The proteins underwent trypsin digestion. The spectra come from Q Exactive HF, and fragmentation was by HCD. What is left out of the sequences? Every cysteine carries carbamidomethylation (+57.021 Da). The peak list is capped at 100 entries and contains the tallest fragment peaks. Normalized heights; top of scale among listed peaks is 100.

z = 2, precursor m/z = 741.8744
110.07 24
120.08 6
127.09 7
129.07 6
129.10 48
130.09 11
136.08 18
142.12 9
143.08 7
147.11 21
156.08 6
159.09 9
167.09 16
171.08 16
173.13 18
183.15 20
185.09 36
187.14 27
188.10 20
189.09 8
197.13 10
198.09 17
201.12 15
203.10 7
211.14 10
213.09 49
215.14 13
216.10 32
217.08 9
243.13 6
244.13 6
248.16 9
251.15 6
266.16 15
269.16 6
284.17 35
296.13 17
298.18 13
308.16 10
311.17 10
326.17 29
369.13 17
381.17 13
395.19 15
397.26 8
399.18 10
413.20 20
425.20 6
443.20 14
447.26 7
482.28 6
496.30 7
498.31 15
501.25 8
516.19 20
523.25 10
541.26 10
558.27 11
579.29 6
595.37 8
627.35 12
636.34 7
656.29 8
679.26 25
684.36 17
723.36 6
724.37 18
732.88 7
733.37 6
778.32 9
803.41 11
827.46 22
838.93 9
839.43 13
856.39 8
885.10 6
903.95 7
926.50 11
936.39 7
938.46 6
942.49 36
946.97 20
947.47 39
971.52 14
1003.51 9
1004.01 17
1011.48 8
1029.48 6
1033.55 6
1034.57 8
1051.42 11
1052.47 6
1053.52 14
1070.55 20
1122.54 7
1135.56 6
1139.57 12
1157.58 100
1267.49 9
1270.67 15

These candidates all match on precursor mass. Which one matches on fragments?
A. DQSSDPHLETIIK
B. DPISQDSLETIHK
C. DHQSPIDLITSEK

B
Matches among the b and y ions: 2 for A, 16 for B and 2 for C.

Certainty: 0.99
Peak identities:
147.11 y1
284.17 y2
397.26 y3
498.31 y4
627.35 y5
827.46 y7
942.49 y8
1070.55 y9
1157.58 y10
579.29 y10^2+
1270.67 y11
684.36 y12^2+
213.09 b2
326.17 b3
413.20 b4
656.29 b6
129.10 y1-H2O
130.09 y1-NH3
1053.52 y9-NH3
1139.57 y10-H2O
308.16 b3-H2O
395.19 b4-H2O
523.25 b5-H2O
185.09 a2
298.18 a3
173.13 internal IS-CO
183.15 internal PI-CO
187.14 internal TI-CO
188.10 internal SQ-CO
197.13 internal TI-H2O
198.09 internal SQ-H2O
201.12 internal IS
211.14 internal PI
215.14 internal TI
216.10 internal SQ
243.13 internal LE
251.15 internal IH
110.07 immonium H